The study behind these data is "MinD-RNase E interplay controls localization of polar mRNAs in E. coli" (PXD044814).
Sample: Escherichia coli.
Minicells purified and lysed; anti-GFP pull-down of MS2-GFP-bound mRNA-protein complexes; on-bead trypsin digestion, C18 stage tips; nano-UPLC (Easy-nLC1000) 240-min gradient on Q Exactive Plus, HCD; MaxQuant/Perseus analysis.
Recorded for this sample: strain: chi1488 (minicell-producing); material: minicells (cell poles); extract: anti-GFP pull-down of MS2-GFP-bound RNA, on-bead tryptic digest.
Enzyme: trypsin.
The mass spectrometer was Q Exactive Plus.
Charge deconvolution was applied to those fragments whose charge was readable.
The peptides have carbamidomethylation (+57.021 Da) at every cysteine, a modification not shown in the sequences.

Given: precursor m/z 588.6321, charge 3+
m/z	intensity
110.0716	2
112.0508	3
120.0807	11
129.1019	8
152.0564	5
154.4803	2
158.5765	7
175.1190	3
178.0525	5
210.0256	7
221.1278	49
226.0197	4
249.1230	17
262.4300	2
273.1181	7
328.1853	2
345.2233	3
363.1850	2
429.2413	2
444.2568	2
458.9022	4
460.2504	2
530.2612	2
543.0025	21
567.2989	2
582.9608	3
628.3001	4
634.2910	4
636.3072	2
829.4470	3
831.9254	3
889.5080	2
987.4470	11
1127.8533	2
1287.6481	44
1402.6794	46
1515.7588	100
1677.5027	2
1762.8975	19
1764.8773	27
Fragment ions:
175.1190  y1
345.2233  y3
460.2504  y4
1287.6481  y11
1402.6794  y12
1515.7588  y13
831.9254  y14 2+
249.1230  b2
221.1278  a2
582.9608  p-NH3 3+
110.0716  immonium H
120.0807  immonium F
Shortlist:
1) TFLDTRHQGTFDVAR (99%)
Modified residues: none; Elemental formula: C77H118N24O24; Theoretical neutral mass: 1762.8751 Da; Matched intensity: 63%; Bond coverage: 7 of 14; From protein: Periplasmic oligopeptide-binding protein OppA (oppA, P23843); Location: 425-439; Stretches of unproven order: T5-F11, V13-A14